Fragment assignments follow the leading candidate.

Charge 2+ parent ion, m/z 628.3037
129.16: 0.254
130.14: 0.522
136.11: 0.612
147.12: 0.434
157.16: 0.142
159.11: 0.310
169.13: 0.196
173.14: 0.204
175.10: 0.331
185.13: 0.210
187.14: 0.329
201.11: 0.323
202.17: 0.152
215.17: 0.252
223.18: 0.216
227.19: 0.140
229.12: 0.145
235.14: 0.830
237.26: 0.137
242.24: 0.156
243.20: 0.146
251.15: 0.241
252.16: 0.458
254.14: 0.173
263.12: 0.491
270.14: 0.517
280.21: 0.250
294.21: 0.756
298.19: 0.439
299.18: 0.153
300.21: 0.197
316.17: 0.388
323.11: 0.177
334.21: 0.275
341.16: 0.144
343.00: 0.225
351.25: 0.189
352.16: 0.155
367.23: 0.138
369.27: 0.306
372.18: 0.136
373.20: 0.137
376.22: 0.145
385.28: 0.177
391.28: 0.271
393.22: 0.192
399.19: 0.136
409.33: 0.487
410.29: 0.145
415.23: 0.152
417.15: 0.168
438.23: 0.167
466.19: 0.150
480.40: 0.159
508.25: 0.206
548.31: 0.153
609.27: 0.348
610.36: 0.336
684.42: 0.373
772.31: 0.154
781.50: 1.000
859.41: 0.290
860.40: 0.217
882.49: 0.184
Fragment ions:
m/z 147.12: y1 +K
m/z 294.21: y2 +F
m/z 409.33: y3 +D
m/z 508.25: y4 +V
m/z 609.27: y5 +T
m/z 772.31: y6 +Y
m/z 859.41: y7 +S
m/z 298.19: b2 +(-17.03)-QW
m/z 129.16: y1-H2O
m/z 280.21: b2-H2O
m/z 466.19: b4-H2O
m/z 270.14: a2
m/z 369.27: a3
m/z 136.11: Imm-Y
m/z 159.11: Imm-W
m/z 410.29: y3 13C
Candidate peptides:
1) (-17.03)-QWVSYTVDFK | 99%
Chemical formula: C61H82N12O17
Precursor mass error: +0.6 ppm
Intensity explained: 32%
Backbone bonds with an ion: 8 of 9
Source protein: Sortilin (Sort1, Q6PHU5)
Organism: Mus musculus

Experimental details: The sample comes from Mus musculus. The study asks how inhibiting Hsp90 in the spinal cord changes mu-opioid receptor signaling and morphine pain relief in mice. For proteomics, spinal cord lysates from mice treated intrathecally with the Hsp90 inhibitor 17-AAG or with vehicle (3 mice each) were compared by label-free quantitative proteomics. The sample: material: spinal cord lysate; extract: SDS-PAGE gel slice, in-gel trypsin digest. Which instrument? Orbitrap Fusion Lumos. Fragment masses are of low resolution, good to about 0.5 m/z.